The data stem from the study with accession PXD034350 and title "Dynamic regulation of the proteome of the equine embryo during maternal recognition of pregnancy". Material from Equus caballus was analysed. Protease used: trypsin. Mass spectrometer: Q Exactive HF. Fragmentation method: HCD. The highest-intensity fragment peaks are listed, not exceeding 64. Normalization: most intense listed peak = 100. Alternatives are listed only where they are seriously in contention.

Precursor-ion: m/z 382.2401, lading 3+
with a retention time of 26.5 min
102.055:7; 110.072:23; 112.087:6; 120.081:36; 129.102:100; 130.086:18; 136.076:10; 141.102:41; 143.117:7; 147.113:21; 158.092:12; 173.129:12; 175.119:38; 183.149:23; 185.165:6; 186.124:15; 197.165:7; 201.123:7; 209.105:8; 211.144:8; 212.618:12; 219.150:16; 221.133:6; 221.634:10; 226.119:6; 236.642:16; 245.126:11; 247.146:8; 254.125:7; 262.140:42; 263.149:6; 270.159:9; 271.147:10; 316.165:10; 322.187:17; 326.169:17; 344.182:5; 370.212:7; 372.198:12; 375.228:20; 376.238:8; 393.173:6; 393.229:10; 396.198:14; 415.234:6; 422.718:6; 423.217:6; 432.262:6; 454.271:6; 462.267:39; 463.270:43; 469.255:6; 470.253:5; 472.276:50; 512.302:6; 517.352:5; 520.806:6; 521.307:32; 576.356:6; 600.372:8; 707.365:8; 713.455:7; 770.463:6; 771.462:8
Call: (+57.02)-KFVIKPIDK (prob. 75%) / K(+57.02)FVIKPIDK (prob. 10%)
Positional isomers that this scan does not fully resolve.
Peaks accounted for (best match):
m/z 147.11: y1 +K
m/z 262.14: y2 +D
m/z 375.23: y3 +I
m/z 472.28: y4 +P
m/z 236.64: y4++
m/z 600.37: y5 +K
m/z 713.46: y6 +I
m/z 186.12: b1 +(+57.02)-K
m/z 432.26: b3 +FV
m/z 129.10: y1-H2O
m/z 130.09: y1-NH3
m/z 454.27: y4-H2O
m/z 316.17: b2-NH3
m/z 158.09: b2-H2O++
m/z 415.23: b3-NH3
m/z 376.24: precursor-H2O+++
m/z 326.17: internal PID
m/z 120.08: F immonium